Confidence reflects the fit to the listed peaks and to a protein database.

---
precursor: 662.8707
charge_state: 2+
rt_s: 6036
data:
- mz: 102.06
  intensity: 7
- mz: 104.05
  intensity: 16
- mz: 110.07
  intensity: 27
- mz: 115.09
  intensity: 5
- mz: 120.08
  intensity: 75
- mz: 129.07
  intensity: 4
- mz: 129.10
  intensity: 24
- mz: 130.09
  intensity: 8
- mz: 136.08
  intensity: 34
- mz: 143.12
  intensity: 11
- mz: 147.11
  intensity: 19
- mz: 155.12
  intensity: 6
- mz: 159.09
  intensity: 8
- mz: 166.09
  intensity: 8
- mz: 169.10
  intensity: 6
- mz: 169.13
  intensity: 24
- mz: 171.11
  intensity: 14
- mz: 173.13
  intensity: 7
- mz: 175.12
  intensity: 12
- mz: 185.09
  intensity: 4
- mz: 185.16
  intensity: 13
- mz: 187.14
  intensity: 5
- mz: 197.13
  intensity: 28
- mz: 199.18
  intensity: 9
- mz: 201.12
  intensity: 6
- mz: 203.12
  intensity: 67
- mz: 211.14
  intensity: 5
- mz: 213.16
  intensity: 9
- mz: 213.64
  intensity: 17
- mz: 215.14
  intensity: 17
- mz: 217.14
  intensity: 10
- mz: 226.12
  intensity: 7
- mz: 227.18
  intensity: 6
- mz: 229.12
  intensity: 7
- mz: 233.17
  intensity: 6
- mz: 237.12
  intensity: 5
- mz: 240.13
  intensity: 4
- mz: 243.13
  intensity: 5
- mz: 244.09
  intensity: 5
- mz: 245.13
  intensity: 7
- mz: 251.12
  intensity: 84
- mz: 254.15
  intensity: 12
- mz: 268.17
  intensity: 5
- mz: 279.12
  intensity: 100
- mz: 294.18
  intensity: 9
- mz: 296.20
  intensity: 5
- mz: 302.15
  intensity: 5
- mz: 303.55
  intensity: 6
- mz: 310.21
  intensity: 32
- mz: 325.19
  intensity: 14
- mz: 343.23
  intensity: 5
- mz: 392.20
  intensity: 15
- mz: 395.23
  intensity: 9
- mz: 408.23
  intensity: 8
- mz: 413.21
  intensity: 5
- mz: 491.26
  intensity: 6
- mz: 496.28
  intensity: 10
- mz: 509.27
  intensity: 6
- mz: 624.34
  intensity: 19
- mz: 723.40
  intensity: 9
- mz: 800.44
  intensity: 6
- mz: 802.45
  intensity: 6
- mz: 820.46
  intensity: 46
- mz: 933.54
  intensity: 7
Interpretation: FMILPVGATTFK [0.99]
Modifications: none | Elemental formula: C64H101N13O15S | Calculated monoisotopic mass: 1323.7261 Da | Cleavages seen: 9 of 11 | Termini: one end was not made by the enzyme
Peak labels: 279.12 is b2+, 251.12 is a2+, 120.08 is immonium F, 820.46 is y8+, 310.21 is internal-LPV, 197.13 is internal-PV, 169.13 is internal-PV-CO, 129.10 is y1-H2O+, 624.34 is y6+, 147.11 is y1+, 104.05 is immonium M, 392.20 is b3+, 325.19 is internal-PVGA, 254.15 is internal-PVG, 217.14 is internal-MI-CO, 496.28 is y4+, 294.18 is y2+, 199.18 is internal-IL-CO, 723.40 is y7+, 395.23 is y3+, 130.09 is y1-NH3+, 933.54 is y9+, 245.13 is internal-MI, 802.45 is y8-H2O+, 227.18 is internal-IL, 211.14 is internal-LP, 129.07 is internal-GA

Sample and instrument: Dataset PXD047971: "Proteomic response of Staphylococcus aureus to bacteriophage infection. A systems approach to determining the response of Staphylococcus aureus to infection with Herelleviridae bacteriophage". Organism of origin: Staphylococcus aureus. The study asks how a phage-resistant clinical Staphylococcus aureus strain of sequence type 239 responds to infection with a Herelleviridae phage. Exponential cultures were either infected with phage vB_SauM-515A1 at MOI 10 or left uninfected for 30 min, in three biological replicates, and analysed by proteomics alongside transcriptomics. The sample: strain: SA191REV (sequence type 239); material: cells; medium: LB. The protease here was trypsin. The peptides were measured on Q Exactive HF.